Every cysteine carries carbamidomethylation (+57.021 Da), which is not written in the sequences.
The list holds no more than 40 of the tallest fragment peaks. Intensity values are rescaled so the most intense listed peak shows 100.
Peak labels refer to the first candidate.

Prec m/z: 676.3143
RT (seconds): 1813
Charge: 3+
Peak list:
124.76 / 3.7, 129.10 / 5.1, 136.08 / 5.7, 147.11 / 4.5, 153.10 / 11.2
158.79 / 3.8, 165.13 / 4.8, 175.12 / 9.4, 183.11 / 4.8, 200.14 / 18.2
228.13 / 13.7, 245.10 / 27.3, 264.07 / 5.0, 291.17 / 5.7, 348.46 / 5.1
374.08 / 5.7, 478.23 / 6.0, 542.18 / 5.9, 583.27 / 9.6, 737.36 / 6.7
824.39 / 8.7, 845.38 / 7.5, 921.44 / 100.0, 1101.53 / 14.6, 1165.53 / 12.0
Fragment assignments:
- imm(Y), 136.08
- y1, 175.12
- a2, 200.14
- b2, 228.13
- internal-PM[Oxidation], 245.10
- y10^2, 583.27
- y6, 737.36
- y7, 824.39
- b8-NH3, 845.38
- y8, 921.44
- y10-CH4SO, 1101.53
- y10, 1165.53
Interpretation: NLQTYNGAPM[Oxidation]PSSEQAFR - 0.90
PTMs: oxidation on M10 | Formula: C86H131N25O30S | Calculated mass: 2025.9214 Da | Share of listed intensity explained: 77% | Measured neutral mass: 2025.921 Da

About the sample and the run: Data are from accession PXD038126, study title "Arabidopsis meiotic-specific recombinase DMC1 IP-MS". The sample was sourced from Arabidopsis thaliana. The study searched for regulators of the meiotic recombinase DMC1 stability in Arabidopsis by anti-FLAG immunoprecipitation-mass spectrometry of DMC1-FLAG transgenic plants, with empty-vector (FLAG) plants used to remove background interactors. Candidate interactors were analysed for GO enrichment and DMC1 ubiquitination sites were mapped. Experimental condition: treatment: anti-FLAG immunoprecipitation. enzyme=trypsin. Note that the data were acquired on Orbitrap Fusion Lumos with HCD fragmentation.